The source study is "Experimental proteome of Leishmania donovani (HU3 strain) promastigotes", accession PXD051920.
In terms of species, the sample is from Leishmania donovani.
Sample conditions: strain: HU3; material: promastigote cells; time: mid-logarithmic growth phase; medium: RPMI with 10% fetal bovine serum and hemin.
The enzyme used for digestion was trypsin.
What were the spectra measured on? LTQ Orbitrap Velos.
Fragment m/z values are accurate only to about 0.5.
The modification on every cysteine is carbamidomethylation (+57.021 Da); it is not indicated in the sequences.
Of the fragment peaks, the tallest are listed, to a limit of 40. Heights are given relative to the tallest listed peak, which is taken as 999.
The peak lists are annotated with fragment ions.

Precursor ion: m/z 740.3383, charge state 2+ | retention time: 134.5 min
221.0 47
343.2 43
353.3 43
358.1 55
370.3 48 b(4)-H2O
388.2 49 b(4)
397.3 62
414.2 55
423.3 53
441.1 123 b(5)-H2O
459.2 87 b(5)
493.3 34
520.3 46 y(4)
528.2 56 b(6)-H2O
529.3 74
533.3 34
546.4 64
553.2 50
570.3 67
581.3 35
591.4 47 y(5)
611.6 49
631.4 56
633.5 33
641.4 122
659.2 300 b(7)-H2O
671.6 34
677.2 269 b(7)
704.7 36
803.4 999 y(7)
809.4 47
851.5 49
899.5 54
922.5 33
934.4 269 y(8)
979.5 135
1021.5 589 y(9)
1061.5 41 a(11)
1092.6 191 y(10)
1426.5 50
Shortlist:
* GGSWASMPDAEIMK | high, 90%
Mods: none
Calculated mass: 1478.6534 Da
Precursor error: +5.8 ppm
Backbone bonds with an ion: 6 of 13
From protein: 3-hydroxy-3-methylglutaryl coenzyme A reductase (LDBPK_303230, A0A3S7X3U0)
Position in protein: 14-27
Organism: Leishmania donovani
Order taken from the database: G1-W4, P8-D9, E11-K14